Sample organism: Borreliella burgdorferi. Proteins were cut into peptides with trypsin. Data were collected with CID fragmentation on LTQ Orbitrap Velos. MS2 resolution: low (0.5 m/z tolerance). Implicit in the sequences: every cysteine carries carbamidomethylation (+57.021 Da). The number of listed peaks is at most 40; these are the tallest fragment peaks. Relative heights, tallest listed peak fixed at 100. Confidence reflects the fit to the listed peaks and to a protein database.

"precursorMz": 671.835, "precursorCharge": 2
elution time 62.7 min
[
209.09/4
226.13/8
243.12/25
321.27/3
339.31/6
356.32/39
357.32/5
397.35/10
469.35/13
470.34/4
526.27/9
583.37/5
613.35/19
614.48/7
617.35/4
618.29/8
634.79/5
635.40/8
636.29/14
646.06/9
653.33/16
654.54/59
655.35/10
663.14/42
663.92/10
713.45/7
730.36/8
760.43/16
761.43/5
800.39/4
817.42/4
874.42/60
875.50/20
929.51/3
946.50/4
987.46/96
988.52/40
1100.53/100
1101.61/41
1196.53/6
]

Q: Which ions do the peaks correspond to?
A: 1100.53 is y9 | 987.46 is y8 | 874.42 is y7 | 663.14 is prec-H2O²⁺ | 1101.61 is y9 iso1 | 988.52 is y8 iso1 | 356.32 is b3 | 243.12 is b2 | 875.50 is y7 iso1 | 613.35 is y5 | 760.43 is y6 | 469.35 is b4 | 397.35 is y3 | 526.27 is y4 | 226.13 is b2-NH3 | 730.36 is b6 | 614.48 is y5 iso1 | 713.45 is b6-NH3 | 339.31 is b3-NH3 | 1196.53 is b10 | 761.43 is y6 iso1 | 583.37 is b5 | 357.32 is b3 iso1 | 800.39 is b7-NH3 | 946.50 is b8 | 470.34 is b4 iso1 | 817.42 is b7 | 929.51 is b8-NH3

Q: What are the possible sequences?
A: NQILNFSESYK
Confidence in the match: almost certain

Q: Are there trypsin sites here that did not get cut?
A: Count: 0.

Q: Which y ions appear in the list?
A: y3, y4, y5, y6, y7, y8 and y9.

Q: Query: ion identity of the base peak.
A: m/z: 1100.53 | Ion: y9 | Description: the last 9 residues (ILNFSESYK), charge 1+